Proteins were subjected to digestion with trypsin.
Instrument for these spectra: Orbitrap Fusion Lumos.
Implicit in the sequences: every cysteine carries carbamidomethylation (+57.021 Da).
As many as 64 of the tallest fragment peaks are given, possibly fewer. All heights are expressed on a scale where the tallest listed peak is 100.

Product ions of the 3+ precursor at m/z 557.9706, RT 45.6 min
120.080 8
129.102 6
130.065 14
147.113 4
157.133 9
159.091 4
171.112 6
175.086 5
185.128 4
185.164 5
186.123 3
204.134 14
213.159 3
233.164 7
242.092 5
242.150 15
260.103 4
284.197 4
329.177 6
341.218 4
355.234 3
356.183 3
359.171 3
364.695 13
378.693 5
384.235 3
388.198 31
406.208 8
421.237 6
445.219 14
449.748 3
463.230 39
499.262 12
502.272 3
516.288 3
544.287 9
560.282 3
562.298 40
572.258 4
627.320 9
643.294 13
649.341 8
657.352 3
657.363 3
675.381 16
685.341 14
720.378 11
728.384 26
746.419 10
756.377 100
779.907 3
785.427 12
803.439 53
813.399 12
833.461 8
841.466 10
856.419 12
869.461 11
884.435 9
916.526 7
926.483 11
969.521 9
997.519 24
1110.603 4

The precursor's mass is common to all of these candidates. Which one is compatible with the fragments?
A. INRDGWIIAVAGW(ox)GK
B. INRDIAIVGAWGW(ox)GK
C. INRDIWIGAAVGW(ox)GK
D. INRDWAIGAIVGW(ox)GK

D
b and y ions matched in the spectrum: 7 for A, 7 for B, 9 for C and 19 for D.

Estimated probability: 90%
Assigned peaks:
| m/z | ion |
|---|---|
| 129.102 | y1-H2O |
| 147.113 | y1 |
| 157.133 | internal AI-CO |
| 159.091 | imm. W |
| 171.112 | internal IG |
| 185.128 | internal AI |
| 185.164 | internal IV-CO |
| 186.123 | y2-H2O |
| 204.134 | y2 |
| 213.159 | internal IV |
| 242.150 | internal AIG |
| 260.103 | internal GW(ox) |
| 284.197 | internal AIV |
| 341.218 | internal GAIV |
| 355.234 | internal IGAI |
| 359.171 | internal VGW(ox) |
| 378.693 | b6²⁺ |
| 384.235 | b3 |
| 388.198 | y3-H2O |
| 406.208 | y3 |
| 445.219 | y4-H2O |
| 463.230 | y4 |
| 499.262 | b4 |
| 562.298 | y5 |
| 572.258 | internal NRDW |
| 675.381 | y6 |
| 685.341 | b5 |
| 728.384 | a6 |
| 746.419 | y7 |
| 756.377 | b6 |
| 779.907 | y14²⁺ |
| 803.439 | y8 |
| 841.466 | a7 |
| 869.461 | b7 |
| 916.526 | y9 |
| 926.483 | b8 |
| 969.521 | a9 |
| 997.519 | b9 |
| 1110.603 | b10 |